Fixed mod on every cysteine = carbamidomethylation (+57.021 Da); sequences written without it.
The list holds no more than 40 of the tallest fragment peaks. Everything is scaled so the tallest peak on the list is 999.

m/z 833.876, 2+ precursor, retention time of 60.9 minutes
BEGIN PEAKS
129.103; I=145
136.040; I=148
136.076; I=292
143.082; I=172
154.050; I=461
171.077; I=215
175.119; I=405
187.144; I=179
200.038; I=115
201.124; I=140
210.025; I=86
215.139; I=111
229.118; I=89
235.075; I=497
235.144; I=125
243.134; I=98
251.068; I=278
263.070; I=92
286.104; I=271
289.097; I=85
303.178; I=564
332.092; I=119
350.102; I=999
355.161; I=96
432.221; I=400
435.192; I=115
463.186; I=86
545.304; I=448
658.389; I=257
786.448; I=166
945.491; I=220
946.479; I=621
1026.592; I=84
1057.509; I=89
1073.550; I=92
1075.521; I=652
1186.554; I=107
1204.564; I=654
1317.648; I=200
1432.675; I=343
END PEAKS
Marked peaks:
* 175.12 = y1 +R
* 303.18 = y2 +Q
* 432.22 = y3 +E
* 545.30 = y4 +I
* 658.39 = y5 +I
* 786.45 = y6 +Q
* 946.48 = y7 +C
* 1075.52 = y8 +E
* 1204.56 = y9 +E
* 1317.65 = y10 +L
* 1432.68 = y11 +D
* 235.08 = b2 +SM[Oxidation]
* 350.10 = b3 +D
* 463.19 = b4 +L
* 1057.51 = y8-H2O
* 1186.55 = y9-H2O
* 171.08 = b2-CH4SO
* 286.10 = b3-CH4SO
* 332.09 = b3-H2O
* 435.19 = a4
* 201.12 = internal DL-CO
* 215.14 = internal LE-CO
* 229.12 = internal DL
* 243.13 = internal LE
* 263.07 = internal M[Oxidation]D
* 289.10 = internal CQ
Best candidate: SM[Oxidation]DLEECQIIEQR (prob. 99%)
Modified residues: oxidation on M2; Molecular formula: C66H111N19O27S2; Bond coverage: 11 of 12; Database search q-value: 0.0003

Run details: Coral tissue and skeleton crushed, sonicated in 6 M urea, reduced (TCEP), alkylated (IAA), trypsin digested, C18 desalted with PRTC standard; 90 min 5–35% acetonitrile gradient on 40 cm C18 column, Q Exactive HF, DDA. Proteolytic enzyme: trypsin. Precursor fragmentation: HCD.